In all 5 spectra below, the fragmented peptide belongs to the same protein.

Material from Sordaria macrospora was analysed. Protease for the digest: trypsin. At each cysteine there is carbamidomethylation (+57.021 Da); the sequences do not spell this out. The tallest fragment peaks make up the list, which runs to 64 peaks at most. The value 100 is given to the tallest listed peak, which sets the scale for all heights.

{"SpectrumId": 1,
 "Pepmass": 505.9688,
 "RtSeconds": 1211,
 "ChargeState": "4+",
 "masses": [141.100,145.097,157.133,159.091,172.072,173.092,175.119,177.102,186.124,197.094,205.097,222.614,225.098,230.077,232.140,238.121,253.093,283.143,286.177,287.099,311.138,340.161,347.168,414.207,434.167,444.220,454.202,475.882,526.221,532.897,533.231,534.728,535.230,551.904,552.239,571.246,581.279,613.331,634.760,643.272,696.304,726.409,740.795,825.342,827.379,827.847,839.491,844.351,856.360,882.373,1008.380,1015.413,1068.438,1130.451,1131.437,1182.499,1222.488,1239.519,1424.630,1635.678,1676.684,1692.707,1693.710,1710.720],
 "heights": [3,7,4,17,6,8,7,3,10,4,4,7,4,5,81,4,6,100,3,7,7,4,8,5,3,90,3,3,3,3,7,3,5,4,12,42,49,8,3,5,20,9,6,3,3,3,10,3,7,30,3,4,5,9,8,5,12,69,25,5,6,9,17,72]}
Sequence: YFGGGDGKGNWGEDHPDGR (confidence 99%)
Interpreted peaks:
- imm W, 159.091
- internal GN, 172.072
- y1, 175.119
- internal FG-CO, 177.102
- internal GK, 186.124
- internal FG, 205.097
- y4(2+), 222.614
- internal DH-CO, 225.098
- internal GGD, 230.077
- y2, 232.140
- internal DH, 253.093
- a2, 283.143
- internal GGGD, 287.099
- b2, 311.138
- a3, 340.161
- y3, 347.168
- y4, 444.220
- y15(3+), 532.897
- y9(2+), 534.728
- y16(3+), 551.904
- y5, 581.279
- y6, 696.304
- y7, 825.342
- y8, 882.373
- y10, 1182.499
- y11-NH3, 1222.488
- y11, 1239.519
- y13, 1424.630
- y16-H2O, 1635.678
- y17-H2O, 1692.707
- y17-H2O 13C, 1693.710
- y17, 1710.720

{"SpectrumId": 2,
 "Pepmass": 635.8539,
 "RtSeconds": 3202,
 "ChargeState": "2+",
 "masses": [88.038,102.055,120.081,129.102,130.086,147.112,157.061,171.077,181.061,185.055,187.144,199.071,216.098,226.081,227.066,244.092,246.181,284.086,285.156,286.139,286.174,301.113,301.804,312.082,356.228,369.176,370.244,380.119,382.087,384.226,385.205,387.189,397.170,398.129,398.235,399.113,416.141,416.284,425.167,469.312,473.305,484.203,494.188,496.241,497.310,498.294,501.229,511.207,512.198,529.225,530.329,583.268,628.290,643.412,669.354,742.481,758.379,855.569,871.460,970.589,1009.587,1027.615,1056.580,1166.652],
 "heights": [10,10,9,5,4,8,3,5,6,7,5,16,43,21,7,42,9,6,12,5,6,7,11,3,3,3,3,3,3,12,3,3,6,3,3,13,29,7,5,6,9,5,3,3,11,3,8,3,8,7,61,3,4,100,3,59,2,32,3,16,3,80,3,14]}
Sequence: NEGDLVIGGGLVK (confidence 99%)
Interpreted peaks:
- imm D, 88.038
- imm E, 102.055
- y1-H2O, 129.102
- y1-NH3, 130.086
- y1, 147.112
- a2, 216.098
- b2-H2O, 226.081
- b2-NH3, 227.066
- b2, 244.092
- y2, 246.181
- b3-NH3, 284.086
- internal IGGG, 285.156
- internal GDL, 286.139
- b3, 301.113
- internal GDLV, 385.205
- b4-H2O, 398.129
- b4-NH3, 399.113
- b4, 416.141
- y4, 416.284
- y5, 473.305
- a5, 501.229
- b5-H2O, 511.207
- b5-NH3, 512.198
- b5, 529.225
- y6, 530.329
- b6, 628.290
- y7, 643.412
- y8, 742.481
- y9, 855.569
- y10, 970.589
- y11, 1027.615

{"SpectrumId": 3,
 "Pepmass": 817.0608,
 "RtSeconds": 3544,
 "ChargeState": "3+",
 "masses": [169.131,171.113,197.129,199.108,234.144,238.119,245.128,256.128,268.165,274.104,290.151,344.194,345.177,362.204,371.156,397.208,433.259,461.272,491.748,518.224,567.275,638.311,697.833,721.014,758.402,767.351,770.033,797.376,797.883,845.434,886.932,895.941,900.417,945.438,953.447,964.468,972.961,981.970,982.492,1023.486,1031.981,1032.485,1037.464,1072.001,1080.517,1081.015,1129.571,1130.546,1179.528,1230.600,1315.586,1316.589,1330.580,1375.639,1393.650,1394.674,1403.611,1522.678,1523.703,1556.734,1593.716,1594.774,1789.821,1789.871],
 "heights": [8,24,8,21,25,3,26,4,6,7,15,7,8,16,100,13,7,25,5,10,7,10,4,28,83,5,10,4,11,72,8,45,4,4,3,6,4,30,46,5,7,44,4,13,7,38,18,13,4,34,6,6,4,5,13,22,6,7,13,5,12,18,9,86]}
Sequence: AAFPTGDPVAEYTFHSPAEVQSK (confidence 99%)
Interpreted peaks:
- internal VA, 171.113
- internal PV, 197.129
- internal PT, 199.108
- y2, 234.144
- internal PTG-H2O, 238.119
- internal FP, 245.128
- internal PTG, 256.128
- internal PVA, 268.165
- internal TGD, 274.104
- b3, 290.151
- y3-H2O, 344.194
- y3-NH3, 345.177
- y3, 362.204
- internal PTGD, 371.156
- internal PVAE, 397.208
- y4, 461.272
- y9(2+), 491.748
- internal PTGDPV, 567.275
- y7, 758.402
- y14(2+), 797.376
- y8, 845.434
- y16-NH3(2+), 886.932
- y9-H2O, 964.468
- y18-NH3(2+), 972.961
- y9, 982.492
- y19-NH3(2+), 1023.486
- y19(2+), 1031.981
- y20-NH3(2+), 1072.001
- y20(2+), 1080.517
- y10, 1129.571
- y11, 1230.600
- y12-H2O, 1375.639
- y12, 1393.650
- y16, 1789.871

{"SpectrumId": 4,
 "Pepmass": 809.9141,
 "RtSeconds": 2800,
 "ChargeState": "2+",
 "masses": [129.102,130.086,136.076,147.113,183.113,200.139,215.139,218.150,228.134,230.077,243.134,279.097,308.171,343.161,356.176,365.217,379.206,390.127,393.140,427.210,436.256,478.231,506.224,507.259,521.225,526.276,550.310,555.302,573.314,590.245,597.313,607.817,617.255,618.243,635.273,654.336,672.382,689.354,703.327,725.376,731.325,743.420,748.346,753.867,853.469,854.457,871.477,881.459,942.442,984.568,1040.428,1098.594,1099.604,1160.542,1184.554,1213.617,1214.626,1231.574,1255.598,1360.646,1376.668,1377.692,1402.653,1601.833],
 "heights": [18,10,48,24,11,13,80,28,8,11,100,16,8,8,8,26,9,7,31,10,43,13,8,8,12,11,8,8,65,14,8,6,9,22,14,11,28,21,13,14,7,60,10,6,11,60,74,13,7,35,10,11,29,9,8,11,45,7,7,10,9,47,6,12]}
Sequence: LEYDNIQAVHAFAK (confidence 99%)
Interpreted peaks:
- y1-H2O, 129.102
- y1-NH3, 130.086
- imm Y, 136.076
- y1, 147.113
- y2-H2O, 200.139
- a2, 215.139
- y2, 218.150
- internal NI, 228.134
- internal DN, 230.077
- b2, 243.134
- internal YD, 279.097
- internal AVH, 308.171
- internal DNI, 343.161
- y3, 365.217
- internal AVHA, 379.206
- internal YDN, 393.140
- internal HAFA, 427.210
- y4, 436.256
- internal YDNI, 506.224
- b4, 521.225
- y5, 573.314
- b5-H2O, 617.255
- b5-NH3, 618.243
- b5, 635.273
- y6, 672.382
- b6-NH3, 731.325
- y7, 743.420
- b6, 748.346
- y8-NH3, 854.457
- y8, 871.477
- y9, 984.568
- y10, 1098.594
- y11, 1213.617

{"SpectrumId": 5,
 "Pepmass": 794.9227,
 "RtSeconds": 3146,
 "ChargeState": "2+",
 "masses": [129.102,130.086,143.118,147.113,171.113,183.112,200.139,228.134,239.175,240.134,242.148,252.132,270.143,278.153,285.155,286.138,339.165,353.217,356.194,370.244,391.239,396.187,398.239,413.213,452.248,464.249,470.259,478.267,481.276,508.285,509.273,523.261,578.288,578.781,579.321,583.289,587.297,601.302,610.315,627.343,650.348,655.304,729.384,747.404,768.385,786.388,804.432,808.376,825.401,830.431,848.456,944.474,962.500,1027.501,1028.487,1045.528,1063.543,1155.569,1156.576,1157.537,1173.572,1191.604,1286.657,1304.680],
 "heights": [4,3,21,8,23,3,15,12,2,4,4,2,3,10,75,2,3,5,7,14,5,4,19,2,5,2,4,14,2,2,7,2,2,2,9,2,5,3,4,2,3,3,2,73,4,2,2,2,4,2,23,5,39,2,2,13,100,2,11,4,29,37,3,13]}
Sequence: GLNLQTNTPATSLMK (confidence 99%)
Interpreted peaks:
- y1-H2O, 129.102
- y1-NH3, 130.086
- a2, 143.118
- y1, 147.113
- b2, 171.113
- internal LN-CO, 200.139
- internal LN, 228.134
- internal LQ, 242.148
- internal TPA-H2O, 252.132
- internal TPA, 270.143
- y2, 278.153
- b3, 285.155
- internal NLQ, 356.194
- a4, 370.244
- y3, 391.239
- b4, 398.239
- internal PATSL, 470.259
- y4, 478.267
- b5-H2O, 508.285
- b5-NH3, 509.273
- y10-H2O(2+), 523.261
- y5, 579.321
- y11-H2O(2+), 587.297
- internal PATSLM, 601.302
- b6-NH3, 610.315
- b6, 627.343
- y6, 650.348
- y7-H2O, 729.384
- y7, 747.404
- b8-NH3, 825.401
- y8-H2O, 830.431
- y8, 848.456
- y9-H2O, 944.474
- y9, 962.500
- y10-H2O, 1045.528
- y10, 1063.543
- y11-H2O, 1173.572
- y11, 1191.604
- y12-H2O, 1286.657
- y12, 1304.680

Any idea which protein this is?
FAD dependent oxidoreductase domain-containing protein (SMACR_00713, A0A8S8ZWU7).

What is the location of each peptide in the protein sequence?
LEYDNIQAVHAFAK (119-132), AAFPTGDPVAEYTFHSPAEVQSK (167-189), GLNLQTNTPATSLMK (236-250), NEGDLVIGGGLVK (336-348), YFGGGDGKGNWGEDHPDGR (380-398).

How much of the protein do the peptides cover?
Together they cover 84 out of 499 residues (17%).